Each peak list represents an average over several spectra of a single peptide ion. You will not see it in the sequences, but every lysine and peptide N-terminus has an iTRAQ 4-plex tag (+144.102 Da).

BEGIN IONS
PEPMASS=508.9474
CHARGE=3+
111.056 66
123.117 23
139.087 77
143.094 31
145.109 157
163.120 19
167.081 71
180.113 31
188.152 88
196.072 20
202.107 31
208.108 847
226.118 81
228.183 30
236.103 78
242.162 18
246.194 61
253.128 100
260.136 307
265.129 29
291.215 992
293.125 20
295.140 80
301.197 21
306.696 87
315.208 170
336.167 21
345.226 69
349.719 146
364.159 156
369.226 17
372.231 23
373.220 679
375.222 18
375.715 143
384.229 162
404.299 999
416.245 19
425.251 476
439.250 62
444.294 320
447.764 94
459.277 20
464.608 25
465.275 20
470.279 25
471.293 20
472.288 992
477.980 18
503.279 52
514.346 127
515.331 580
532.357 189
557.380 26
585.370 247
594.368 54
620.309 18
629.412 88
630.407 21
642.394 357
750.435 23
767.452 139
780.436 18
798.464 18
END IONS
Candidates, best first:
1) DLVLGSS(+79.97)PQLK - 90%
2) DLVLGS(+79.97)SPQLK - 5%
Too few site-determining ions to place the modification firmly.
Modified residues: phosphorylation on S7; Chemical formula: C59[13C]6H114N15[15N]2O22P; Protein: Ankyrin repeat domain-containing protein SOWAHC (Sowahc, Q8C0J6); Residues: 199-209
Fragment matches (best match):
404.299: y2
291.215: y1
472.288: b3
373.220: b2
515.331: y3-17
642.394: b5
444.294: a3
260.136: b1
585.370: b4
532.357: y3
315.208: y4^2
145.109: cleaved tag
349.719: y5-98^2
514.346: y3-18
629.412: y4
306.696: y4-17^2
226.118: internal PQ
345.226: a2
557.380: a4
630.407: y4 iso1

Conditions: Taxonomy: Mus musculus. Fragmentation = HCD.